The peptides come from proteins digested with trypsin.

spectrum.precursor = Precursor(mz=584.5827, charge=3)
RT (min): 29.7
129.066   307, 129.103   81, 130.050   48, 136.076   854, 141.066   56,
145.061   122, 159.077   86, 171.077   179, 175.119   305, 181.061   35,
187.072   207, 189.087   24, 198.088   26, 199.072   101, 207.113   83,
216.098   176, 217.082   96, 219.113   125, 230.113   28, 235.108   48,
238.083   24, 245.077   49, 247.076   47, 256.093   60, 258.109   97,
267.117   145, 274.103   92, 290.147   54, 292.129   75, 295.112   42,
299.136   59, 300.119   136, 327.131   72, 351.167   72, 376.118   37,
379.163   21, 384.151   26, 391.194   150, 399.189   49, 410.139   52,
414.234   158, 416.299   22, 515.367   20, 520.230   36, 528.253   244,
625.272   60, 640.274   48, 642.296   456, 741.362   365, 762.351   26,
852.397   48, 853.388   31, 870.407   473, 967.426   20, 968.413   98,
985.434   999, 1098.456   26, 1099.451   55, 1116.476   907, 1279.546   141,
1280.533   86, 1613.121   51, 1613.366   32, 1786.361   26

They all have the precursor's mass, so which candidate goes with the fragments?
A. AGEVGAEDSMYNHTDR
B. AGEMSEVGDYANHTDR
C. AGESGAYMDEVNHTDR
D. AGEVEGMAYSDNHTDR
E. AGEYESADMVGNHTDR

Candidate C: AGESGAYMDEVNHTDR.

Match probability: 99%
Ion assignments: b2 at 129.066, imm(Y) at 136.076, int(SG) at 145.061, int(GE-CO) at 159.077, y1 at 175.119, int(GE) at 187.072, int(ES-CO) at 189.087, int(SGA-H2O) at 198.088, int(ES-H2O) at 199.072, int(AY-CO) at 207.113, int(SGA) at 216.098, int(ES) at 217.082, a3 at 230.113, int(AY) at 235.108, int(DE) at 245.077, int(MD) at 247.076, int(GES-H2O) at 256.093, b3 at 258.109, int(YM-CO) at 267.117, int(GES) at 274.103, y2 at 290.147, int(GAY) at 292.129, int(YM) at 295.112, b4-H2O at 327.131, int(MDE) at 376.118, int(SGAY) at 379.163, b5-H2O at 384.151, y3 at 391.194, int(YMD) at 410.139, y4 at 528.253, y5-NH3 at 625.272, y10^2 at 640.274, y5 at 642.296, y6 at 741.362, y7-H2O at 852.397, y7-NH3 at 853.388, y7 at 870.407, y8-H2O at 967.426, y8-NH3 at 968.413, y8 at 985.434, y9-H2O at 1098.456, y9-NH3 at 1099.451, y9 at 1116.476, y10 at 1279.546